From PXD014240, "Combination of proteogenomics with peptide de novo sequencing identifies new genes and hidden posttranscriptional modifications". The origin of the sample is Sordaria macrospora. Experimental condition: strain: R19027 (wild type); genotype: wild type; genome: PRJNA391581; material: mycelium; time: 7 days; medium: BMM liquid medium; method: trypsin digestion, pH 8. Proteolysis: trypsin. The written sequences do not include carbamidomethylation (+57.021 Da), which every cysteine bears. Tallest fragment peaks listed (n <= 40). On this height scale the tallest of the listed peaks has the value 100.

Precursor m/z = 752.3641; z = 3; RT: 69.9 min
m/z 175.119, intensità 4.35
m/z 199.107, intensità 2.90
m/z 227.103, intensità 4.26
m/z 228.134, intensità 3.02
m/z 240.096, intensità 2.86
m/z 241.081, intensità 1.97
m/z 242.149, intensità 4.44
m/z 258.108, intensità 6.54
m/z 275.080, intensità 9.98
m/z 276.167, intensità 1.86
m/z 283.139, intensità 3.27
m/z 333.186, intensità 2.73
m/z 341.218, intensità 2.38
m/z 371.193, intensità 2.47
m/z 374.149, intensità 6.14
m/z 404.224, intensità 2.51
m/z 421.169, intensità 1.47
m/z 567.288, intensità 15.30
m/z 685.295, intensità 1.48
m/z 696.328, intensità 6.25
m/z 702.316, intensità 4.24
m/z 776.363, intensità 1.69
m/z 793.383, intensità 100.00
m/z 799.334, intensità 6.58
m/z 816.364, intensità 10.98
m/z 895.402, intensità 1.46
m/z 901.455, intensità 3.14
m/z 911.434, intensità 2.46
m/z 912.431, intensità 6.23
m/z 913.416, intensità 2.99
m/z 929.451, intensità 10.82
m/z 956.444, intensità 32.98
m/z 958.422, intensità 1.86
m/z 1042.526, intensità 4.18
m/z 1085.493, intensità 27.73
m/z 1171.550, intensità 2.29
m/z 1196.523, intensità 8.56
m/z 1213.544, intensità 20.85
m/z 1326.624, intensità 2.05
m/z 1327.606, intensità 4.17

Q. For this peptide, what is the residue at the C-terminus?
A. R, arginine.

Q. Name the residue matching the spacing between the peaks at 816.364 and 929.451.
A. The distance between the peaks is 113.087, which fits the residue mass of leucine or isoleucine (L/I), 113.084.

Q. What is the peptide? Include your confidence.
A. NCVSQLGGLIQEYPEYASAR
ID confidence: 0.99
Other contenders: none

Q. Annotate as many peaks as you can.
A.
175.119 → y1
199.107 → internal PE-CO
227.103 → internal PE
228.134 → internal LGG
240.096 → internal QE-H2O
242.149 → internal QL
258.108 → internal QE
275.080 → b2
333.186 → y3
341.218 → internal LGGL
371.193 → internal IQE
374.149 → b3
404.224 → y4
421.169 → internal QEY
567.288 → y5
685.295 → b6-NH3
696.328 → y6
702.316 → b6
776.363 → y7-NH3
793.383 → y7
799.334 → b8-NH3
816.364 → b8
901.455 → a9
911.434 → b9-H2O
912.431 → b9-NH3
929.451 → b9
956.444 → y8
1042.526 → b10
1085.493 → y9
1196.523 → y10-NH3
1213.544 → y10
1326.624 → y11

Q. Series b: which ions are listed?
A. b2, b3, b6, b8, b9 and b10.

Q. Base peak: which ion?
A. It is y7 at m/z 793.383: the last 7 residues (PEYASAR), charge 1+.

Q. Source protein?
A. Uncharacterized protein (SMACR_02510, A0A8S8ZT48), residues 87 to 106.